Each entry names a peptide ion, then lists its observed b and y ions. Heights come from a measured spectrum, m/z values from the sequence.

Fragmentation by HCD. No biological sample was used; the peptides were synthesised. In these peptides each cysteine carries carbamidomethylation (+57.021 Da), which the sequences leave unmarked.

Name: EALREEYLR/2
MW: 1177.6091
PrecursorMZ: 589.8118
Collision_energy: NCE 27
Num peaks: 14
175.119 77 y1
201.087 10 b2
288.203 5 y2
451.266 43 y3
470.272 10 b4
489.772 5 y7++
525.291 100 y8++
580.309 43 y4
599.315 18 b5
709.352 30 y5
728.357 45 b6
891.421 30 b7
978.537 8 y7
1004.505 62 b8

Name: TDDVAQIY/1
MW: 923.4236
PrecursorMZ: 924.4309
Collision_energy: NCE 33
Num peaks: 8
182.081 24 y1
217.082 10 b2
295.165 11 y2
332.109 100 b3
431.177 41 b4
502.214 40 b5
630.273 21 b6
743.357 9 b7

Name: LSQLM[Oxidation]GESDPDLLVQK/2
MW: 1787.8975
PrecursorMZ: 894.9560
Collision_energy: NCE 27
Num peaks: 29
147.113 8 y1
201.123 3 b2
275.171 33 y2
329.182 38 b3
374.240 37 y3
442.266 24 b4
487.324 25 y4
589.301 22 b5
600.408 18 y5
646.323 3 b6
674.327 8 y12++
715.435 1 y6
730.869 19 y13++
775.365 12 b7
794.898 14 y14++
812.488 88 y7
838.414 12 y15++
862.398 5 b8
927.515 22 y8
977.424 19 b9
1014.547 57 y9
1143.589 16 y10
1189.504 5 b11
1200.611 100 y11
1302.588 10 b12
1347.646 61 y12
1415.672 7 b13
1460.730 25 y13
1514.741 6 b14

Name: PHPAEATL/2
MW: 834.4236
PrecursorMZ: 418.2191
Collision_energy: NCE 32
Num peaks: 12
132.102 69 y1
233.150 27 y2
235.119 100 b2
266.629 7 b5++
302.148 6 b6++
332.172 5 b3
352.672 4 b7++
403.209 12 b4
532.251 31 b5
603.289 39 b6
704.336 11 b7
738.378 29 y7

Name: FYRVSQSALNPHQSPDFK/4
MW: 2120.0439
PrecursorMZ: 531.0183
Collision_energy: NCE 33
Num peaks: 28
147.113 40 y1
234.124 3 b3++
294.181 100 y2
327.174 4 b5++
429.709 26 y7++
467.240 18 b3
470.238 2 b8++
478.235 47 y8++
506.261 24 y4
526.780 3 b9++
535.257 5 y9++
566.309 7 b4
591.799 12 y10++
593.293 19 y5
604.311 13 y16+++
627.317 8 y11++
653.341 38 b5
658.666 17 y17+++
658.987 14 b17+++
670.833 15 y12++
721.352 26 y6
781.399 13 b6
858.410 15 y7
868.431 4 b7
939.468 10 b8
955.463 41 y8
1052.552 3 b9
1069.506 7 y9

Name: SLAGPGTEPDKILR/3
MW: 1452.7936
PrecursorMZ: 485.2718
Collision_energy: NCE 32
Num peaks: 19
175.119 12 y1
201.123 53 b2
272.160 7 b3
288.203 5 y2
329.182 2 b4
371.235 10 y6++
401.287 5 y3
486.280 6 y8++
514.790 17 y9++
529.382 22 y4
563.317 100 y10++
591.828 72 y11++
627.346 69 y12++
644.409 4 y5
741.462 83 y6
870.504 23 y7
971.552 11 y8
1028.573 22 y9
1125.626 2 y10

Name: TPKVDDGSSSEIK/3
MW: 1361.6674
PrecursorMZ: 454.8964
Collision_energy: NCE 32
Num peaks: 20
147.113 77 y1
199.108 12 b2
260.197 69 y2
327.203 10 b3
328.666 8 b6++
357.177 8 b7++
389.239 8 y3
476.271 59 y4
541.298 21 b5
563.304 100 y5
582.791 16 y11++
631.317 20 y12++
650.336 50 y6
656.325 10 b6
707.357 20 y7
713.346 30 b7
800.378 10 b8
822.384 12 y8
937.411 12 y9
1036.479 14 y10

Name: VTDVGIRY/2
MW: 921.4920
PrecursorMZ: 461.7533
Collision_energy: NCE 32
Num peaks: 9
182.081 5 y1
201.123 21 b2
316.150 14 b3
338.182 5 y2
451.266 5 y3
508.288 56 y4
607.356 69 y5
722.383 100 y6
823.431 57 y7

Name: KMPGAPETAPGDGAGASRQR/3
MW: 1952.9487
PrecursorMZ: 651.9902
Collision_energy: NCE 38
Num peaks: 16
175.119 22 y1
260.143 7 b2
401.718 45 y8++
487.742 3 y10++
536.268 43 y11++
571.787 13 y12++
622.311 38 y13++
674.369 3 y6
686.832 17 y14++
735.358 100 y15++
770.877 12 y16++
799.388 39 y17++
802.428 25 y8
847.914 68 y18++
913.434 8 y19++
1071.529 8 y11

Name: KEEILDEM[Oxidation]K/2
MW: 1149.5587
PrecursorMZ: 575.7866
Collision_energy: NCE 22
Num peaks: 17
147.113 16 y1
258.145 17 b2
294.148 77 y2
387.187 17 b3
423.191 60 y3
500.271 21 b4
502.734 4 b8++
511.739 3 y8++
538.218 30 y4
613.356 26 b5
651.302 33 y5
728.383 67 b6
764.386 20 y6
857.425 39 b7
893.428 46 y7
1004.461 21 b8
1022.471 100 y8